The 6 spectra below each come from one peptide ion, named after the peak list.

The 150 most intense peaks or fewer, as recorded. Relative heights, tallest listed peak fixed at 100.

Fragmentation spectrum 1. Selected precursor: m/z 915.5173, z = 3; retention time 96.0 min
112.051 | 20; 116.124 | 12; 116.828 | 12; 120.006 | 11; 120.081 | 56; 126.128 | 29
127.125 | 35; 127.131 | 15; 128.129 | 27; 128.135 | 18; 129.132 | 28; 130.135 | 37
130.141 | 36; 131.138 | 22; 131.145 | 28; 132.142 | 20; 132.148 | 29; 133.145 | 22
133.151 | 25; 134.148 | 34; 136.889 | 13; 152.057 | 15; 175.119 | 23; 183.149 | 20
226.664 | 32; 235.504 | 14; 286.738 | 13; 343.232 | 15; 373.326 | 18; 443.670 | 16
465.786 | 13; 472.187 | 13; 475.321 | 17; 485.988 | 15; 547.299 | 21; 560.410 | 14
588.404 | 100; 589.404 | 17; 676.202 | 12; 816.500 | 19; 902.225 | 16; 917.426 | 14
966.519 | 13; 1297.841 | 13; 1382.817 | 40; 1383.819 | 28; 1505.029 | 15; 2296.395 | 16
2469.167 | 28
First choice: (tmtpro)-LGLPMGADGFVPLGTLLQLPQFR
Est. probability: 90%
Interpreted peaks: y1 (175.119), y4 (547.299), y12 (1382.817), b2 (475.321), b3 (588.404), b5 (816.500), a3 (560.410), internal-PMGAD (472.187), immonium F (120.081), tag reporter (126.128), tag reporter (127.125), tag reporter (127.131), tag reporter (128.129), tag reporter (128.135), tag reporter (129.132), tag reporter (130.135), tag reporter (130.141), tag reporter (131.138), tag reporter (131.145), tag reporter (132.142), tag reporter (132.148), tag reporter (133.145), tag reporter (133.151), tag reporter (134.148), b3 M+1 (589.404), y12 M+1 (1383.819)

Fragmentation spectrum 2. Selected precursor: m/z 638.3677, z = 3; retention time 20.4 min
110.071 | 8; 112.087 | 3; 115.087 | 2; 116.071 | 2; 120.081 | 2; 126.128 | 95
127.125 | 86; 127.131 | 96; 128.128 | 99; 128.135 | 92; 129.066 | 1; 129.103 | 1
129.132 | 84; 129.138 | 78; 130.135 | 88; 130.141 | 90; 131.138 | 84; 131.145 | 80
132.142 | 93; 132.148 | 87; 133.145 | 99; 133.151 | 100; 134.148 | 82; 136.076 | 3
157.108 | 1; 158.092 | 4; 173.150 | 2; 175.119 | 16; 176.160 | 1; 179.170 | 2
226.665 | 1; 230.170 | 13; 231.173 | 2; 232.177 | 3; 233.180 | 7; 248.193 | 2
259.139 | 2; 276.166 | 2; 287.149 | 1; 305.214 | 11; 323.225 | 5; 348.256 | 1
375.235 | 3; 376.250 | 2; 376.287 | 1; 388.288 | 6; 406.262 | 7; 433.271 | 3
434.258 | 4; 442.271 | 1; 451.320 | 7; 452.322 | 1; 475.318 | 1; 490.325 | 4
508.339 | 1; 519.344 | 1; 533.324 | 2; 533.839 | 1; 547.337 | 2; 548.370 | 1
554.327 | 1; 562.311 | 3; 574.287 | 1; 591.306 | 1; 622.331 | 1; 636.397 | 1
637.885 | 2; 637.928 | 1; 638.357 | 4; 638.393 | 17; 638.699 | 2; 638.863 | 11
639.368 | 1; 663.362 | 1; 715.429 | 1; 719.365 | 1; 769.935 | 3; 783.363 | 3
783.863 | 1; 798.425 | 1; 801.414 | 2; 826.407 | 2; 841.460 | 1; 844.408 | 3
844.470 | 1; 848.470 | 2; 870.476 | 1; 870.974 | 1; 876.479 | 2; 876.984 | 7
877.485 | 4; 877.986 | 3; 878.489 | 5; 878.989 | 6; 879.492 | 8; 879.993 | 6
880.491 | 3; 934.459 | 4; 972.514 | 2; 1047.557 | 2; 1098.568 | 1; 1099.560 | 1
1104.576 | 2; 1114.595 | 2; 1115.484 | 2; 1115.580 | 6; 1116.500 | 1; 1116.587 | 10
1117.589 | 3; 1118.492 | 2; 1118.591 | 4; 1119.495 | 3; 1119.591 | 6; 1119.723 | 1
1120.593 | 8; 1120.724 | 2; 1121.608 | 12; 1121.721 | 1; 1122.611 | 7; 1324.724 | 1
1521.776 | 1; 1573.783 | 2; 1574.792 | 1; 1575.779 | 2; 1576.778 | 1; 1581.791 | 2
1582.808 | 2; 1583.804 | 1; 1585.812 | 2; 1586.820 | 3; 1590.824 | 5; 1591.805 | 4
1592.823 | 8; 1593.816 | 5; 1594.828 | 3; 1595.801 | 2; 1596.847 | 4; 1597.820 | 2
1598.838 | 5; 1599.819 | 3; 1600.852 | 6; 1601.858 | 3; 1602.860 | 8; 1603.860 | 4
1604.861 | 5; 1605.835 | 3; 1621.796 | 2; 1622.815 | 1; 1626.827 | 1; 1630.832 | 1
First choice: (tmtpro)-EIK(tmtpro)SQQSEVTR
Est. probability: 99%
Interpreted peaks: y1 (175.119), y2 (276.166), y3 (375.235), y5 (591.306), y6 (719.365), y8 (934.459), b1 (434.258), b2 (547.337), b3^2+ (490.325), b4^2+ (533.839), b8^2+ (769.935), y1-18 (157.108), y1-17 (158.092), y2-17 (259.139), y5-17 (574.287), y5-18^2+ (287.149), a1 (406.262), a2 (519.344), immonium R-17 (112.087), intact tag (305.214), tag reporter (126.128), tag reporter (127.125), tag reporter (127.131), tag reporter (128.128), tag reporter (128.135), tag reporter (129.132), tag reporter (129.138), tag reporter (130.135), tag reporter (130.141), tag reporter (131.138), tag reporter (131.145), tag reporter (132.142), tag reporter (132.148), tag reporter (133.145), tag reporter (133.151), tag reporter (134.148)

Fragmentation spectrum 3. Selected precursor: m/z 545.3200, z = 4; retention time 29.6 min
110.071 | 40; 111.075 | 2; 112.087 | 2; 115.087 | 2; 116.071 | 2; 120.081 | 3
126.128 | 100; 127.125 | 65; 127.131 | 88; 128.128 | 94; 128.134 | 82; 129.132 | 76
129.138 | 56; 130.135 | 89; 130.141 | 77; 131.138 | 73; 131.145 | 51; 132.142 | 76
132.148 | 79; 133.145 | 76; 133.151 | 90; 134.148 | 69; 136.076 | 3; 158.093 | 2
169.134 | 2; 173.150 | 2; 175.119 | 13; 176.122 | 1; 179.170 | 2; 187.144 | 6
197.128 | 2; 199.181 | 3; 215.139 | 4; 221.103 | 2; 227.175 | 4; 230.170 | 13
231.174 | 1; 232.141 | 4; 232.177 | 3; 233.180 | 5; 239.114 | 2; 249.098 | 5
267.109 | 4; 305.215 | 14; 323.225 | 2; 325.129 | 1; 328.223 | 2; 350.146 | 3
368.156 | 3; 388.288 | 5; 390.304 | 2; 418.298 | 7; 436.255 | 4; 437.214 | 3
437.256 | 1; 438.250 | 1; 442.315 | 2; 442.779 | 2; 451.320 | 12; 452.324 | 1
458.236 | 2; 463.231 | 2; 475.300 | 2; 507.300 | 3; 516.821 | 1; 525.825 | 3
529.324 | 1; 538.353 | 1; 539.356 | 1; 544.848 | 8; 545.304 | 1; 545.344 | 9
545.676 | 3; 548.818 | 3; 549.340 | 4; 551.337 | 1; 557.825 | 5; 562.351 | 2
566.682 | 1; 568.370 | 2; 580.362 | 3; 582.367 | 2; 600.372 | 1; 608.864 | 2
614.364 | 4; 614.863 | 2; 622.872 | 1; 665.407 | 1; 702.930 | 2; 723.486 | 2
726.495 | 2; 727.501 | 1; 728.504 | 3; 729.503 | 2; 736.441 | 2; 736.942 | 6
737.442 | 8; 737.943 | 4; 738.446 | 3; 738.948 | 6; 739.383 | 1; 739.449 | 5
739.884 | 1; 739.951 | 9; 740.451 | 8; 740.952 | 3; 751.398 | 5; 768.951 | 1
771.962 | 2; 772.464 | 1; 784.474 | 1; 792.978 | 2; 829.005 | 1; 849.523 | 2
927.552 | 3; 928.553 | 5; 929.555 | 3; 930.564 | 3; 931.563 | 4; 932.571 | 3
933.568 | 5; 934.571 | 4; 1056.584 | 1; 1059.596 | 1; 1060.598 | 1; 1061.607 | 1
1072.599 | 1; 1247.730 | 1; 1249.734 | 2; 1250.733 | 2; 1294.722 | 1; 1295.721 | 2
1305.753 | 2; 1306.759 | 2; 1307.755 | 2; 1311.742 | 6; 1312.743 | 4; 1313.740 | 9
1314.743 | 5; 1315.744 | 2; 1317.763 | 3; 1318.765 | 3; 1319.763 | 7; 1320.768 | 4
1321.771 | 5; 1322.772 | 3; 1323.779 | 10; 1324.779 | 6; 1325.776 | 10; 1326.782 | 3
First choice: (ac)-SHTILLVQPTK(tmtpro)RPEGR
Est. probability: 99%
Interpreted peaks: y1 (175.119), y2 (232.141), y4 (458.236), y8^2+ (622.872), y10^2+ (736.441), y11^2+ (792.978), y12^2+ (849.523), y12^3+ (566.682), b2 (267.109), b3 (368.156), y1-17 (158.093), y8-17^2+ (614.364), b2-18 (249.098), b3-18 (350.146), b4-18 (463.231), a2 (239.114), internal-TIL (328.223), immonium H (110.071), immonium R-17 (112.087), intact tag (305.215), tag reporter (126.128), tag reporter (127.125), tag reporter (127.131), tag reporter (128.128), tag reporter (128.134), tag reporter (129.132), tag reporter (129.138), tag reporter (130.135), tag reporter (130.141), tag reporter (131.138), tag reporter (131.145), tag reporter (132.142), tag reporter (132.148), tag reporter (133.145), tag reporter (133.151), tag reporter (134.148), immonium H M+1 (111.075), y1 M+1 (176.122), y8-17^2+ M+1 (614.863)

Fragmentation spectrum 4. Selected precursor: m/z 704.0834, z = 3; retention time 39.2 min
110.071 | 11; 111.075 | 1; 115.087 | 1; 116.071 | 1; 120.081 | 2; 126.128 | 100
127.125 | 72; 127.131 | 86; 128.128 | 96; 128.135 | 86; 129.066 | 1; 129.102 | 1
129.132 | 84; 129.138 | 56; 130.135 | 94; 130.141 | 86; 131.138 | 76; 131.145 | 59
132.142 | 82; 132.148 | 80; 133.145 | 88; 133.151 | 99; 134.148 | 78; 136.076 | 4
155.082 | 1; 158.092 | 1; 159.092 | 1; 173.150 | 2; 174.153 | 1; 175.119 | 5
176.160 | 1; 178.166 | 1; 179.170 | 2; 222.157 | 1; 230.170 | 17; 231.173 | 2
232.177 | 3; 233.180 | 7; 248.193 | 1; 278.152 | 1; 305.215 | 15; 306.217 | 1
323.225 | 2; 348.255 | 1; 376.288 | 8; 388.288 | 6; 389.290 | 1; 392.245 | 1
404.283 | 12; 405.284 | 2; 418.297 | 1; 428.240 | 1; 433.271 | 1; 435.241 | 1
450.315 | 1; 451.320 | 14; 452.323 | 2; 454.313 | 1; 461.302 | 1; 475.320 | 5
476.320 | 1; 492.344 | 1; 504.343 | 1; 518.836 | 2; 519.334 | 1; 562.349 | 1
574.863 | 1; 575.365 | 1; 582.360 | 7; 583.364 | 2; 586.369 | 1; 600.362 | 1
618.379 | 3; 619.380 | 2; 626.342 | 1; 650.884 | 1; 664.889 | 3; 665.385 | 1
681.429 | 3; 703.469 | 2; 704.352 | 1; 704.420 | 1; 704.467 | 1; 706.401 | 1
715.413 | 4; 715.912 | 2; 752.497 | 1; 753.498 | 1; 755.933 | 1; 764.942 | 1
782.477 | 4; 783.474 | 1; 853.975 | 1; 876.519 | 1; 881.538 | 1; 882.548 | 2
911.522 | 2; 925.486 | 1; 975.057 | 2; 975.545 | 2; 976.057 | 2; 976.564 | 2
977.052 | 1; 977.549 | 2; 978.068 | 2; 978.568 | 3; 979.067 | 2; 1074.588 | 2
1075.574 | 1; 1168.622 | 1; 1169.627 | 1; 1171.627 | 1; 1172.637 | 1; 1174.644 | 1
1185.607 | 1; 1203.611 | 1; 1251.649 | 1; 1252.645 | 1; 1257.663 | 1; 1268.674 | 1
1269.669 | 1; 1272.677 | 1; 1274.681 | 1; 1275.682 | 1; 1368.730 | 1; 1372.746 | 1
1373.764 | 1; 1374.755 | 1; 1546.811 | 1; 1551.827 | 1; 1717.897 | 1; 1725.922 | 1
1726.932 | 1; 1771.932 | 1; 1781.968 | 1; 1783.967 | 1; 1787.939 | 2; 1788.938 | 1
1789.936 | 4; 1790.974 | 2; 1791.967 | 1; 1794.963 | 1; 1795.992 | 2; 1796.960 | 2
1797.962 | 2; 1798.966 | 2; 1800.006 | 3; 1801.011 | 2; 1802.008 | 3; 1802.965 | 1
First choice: (tmtpro)-VAK(tmtpro)EYETVMK(tmtpro)
Est. probability: 99%
Interpreted peaks: y1 (451.320), y2 (582.360), y3 (681.429), y4 (782.477), y5 (911.522), y6 (1074.588), b1 (404.283), b2 (475.320), b3^2+ (454.313), b4^2+ (518.836), b5^2+ (600.362), b6^2+ (664.889), b7^2+ (715.413), b8^2+ (764.942), y7-18 (1185.607), b7-18^2+ (706.401), a1 (376.288), immonium Y (136.076), intact tag (305.215), tag reporter (126.128), tag reporter (127.125), tag reporter (127.131), tag reporter (128.128), tag reporter (128.135), tag reporter (129.132), tag reporter (129.138), tag reporter (130.135), tag reporter (130.141), tag reporter (131.138), tag reporter (131.145), tag reporter (132.142), tag reporter (132.148), tag reporter (133.145), tag reporter (133.151), tag reporter (134.148), intact tag M+1 (306.217), b1 M+1 (405.284), y1 M+1 (452.323), b2 M+1 (476.320), b4^2+ M+1 (519.334), y2 M+1 (583.364), b6^2+ M+1 (665.385), b7^2+ M+1 (715.912), y4 M+1 (783.474)

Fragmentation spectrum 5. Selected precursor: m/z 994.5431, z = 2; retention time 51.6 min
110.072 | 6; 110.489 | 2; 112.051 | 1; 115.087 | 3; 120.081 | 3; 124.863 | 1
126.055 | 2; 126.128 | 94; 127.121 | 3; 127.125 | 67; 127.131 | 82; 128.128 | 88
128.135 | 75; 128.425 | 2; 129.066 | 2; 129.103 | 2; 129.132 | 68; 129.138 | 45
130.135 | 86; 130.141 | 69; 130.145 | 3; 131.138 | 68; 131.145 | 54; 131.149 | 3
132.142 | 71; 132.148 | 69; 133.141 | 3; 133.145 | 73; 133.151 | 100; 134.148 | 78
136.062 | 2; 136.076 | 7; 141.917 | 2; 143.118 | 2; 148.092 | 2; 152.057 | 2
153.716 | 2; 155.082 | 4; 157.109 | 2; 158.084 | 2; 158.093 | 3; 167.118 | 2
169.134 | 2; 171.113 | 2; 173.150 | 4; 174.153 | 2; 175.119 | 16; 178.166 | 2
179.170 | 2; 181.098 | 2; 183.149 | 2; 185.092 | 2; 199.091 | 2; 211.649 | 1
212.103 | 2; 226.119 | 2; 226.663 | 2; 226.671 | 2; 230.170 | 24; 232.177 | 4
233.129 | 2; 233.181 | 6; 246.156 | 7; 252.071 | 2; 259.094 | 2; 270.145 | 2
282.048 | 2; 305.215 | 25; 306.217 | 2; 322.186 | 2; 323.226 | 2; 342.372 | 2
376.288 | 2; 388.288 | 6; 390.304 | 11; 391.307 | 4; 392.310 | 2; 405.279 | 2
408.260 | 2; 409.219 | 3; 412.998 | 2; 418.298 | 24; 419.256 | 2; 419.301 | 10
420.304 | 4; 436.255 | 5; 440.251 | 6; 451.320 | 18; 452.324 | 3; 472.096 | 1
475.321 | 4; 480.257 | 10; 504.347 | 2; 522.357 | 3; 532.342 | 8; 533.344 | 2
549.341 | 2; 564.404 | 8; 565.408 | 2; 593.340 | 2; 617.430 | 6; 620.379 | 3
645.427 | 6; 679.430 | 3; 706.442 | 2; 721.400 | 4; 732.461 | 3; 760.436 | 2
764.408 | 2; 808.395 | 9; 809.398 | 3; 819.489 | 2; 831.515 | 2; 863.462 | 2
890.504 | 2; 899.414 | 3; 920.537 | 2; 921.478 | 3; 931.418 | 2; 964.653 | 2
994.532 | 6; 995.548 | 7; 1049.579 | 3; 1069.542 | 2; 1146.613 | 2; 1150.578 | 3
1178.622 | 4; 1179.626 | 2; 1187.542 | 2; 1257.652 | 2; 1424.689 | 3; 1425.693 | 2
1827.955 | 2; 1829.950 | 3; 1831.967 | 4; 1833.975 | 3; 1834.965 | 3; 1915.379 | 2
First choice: (tmtpro)-LGGISSTEEMDLK(tmtpro)
Est. probability: 99%
Interpreted peaks: y1 (451.320), y2 (564.404), y3 (679.430), b1 (418.298), b2 (475.321), b3 (532.342), b4 (645.427), b5 (732.461), b6 (819.489), b7 (920.537), b8 (1049.579), b9 (1178.622), b11 (1424.689), a1 (390.304), a3 (504.347), a4 (617.430), intact tag (305.215), tag reporter (126.128), tag reporter (127.121), tag reporter (127.125), tag reporter (127.131), tag reporter (128.128), tag reporter (128.135), tag reporter (129.132), tag reporter (129.138), tag reporter (130.135), tag reporter (130.141), tag reporter (130.145), tag reporter (131.138), tag reporter (131.145), tag reporter (131.149), tag reporter (132.142), tag reporter (132.148), tag reporter (133.141), tag reporter (133.145), tag reporter (133.151), tag reporter (134.148), intact tag M+1 (306.217), a1 M+1 (391.307), a1 M+2 (392.310), b1 M+1 (419.301), b1 M+2 (420.304), y1 M+1 (452.324), b3 M+1 (533.344), y2 M+1 (565.408), b9 M+1 (1179.626), b11 M+1 (1425.693)

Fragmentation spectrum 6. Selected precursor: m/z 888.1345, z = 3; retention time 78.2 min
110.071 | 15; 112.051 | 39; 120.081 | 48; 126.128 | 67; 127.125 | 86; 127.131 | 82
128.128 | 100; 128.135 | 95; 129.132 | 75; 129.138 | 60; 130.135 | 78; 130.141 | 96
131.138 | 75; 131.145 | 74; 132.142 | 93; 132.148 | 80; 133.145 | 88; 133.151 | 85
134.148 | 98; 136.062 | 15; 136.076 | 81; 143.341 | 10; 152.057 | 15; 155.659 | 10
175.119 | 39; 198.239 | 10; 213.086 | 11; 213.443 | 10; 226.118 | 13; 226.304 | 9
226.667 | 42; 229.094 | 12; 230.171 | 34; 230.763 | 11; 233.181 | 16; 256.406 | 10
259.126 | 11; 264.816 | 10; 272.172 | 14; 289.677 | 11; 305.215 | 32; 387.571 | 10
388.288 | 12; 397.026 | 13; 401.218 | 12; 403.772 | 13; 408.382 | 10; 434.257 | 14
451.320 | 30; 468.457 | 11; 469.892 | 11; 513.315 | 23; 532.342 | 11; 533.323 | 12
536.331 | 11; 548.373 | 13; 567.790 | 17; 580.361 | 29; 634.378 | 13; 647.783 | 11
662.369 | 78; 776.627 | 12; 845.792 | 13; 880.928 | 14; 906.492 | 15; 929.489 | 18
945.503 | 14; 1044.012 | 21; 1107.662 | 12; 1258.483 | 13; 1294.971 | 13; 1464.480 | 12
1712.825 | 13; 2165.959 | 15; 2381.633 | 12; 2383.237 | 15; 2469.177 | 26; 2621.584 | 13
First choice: (tmtpro)-EVEPFNNIDIEISMFEK(tmtpro)
Est. probability: 90%
Interpreted peaks: y1 (451.320), y2 (580.361), y5 (945.503), b1 (434.257), b2 (533.323), b3 (662.369), b5 (906.492), a3 (634.378), immonium F (120.081), intact tag (305.215), tag reporter (126.128), tag reporter (127.125), tag reporter (127.131), tag reporter (128.128), tag reporter (128.135), tag reporter (129.132), tag reporter (129.138), tag reporter (130.135), tag reporter (130.141), tag reporter (131.138), tag reporter (131.145), tag reporter (132.142), tag reporter (132.148), tag reporter (133.145), tag reporter (133.151), tag reporter (134.148)

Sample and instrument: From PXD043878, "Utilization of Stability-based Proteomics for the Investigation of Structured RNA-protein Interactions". The biological source of the sample is Homo sapiens. Protease: trypsin. Mass spectrometer Orbitrap Exploris 480, fragmentation HCD.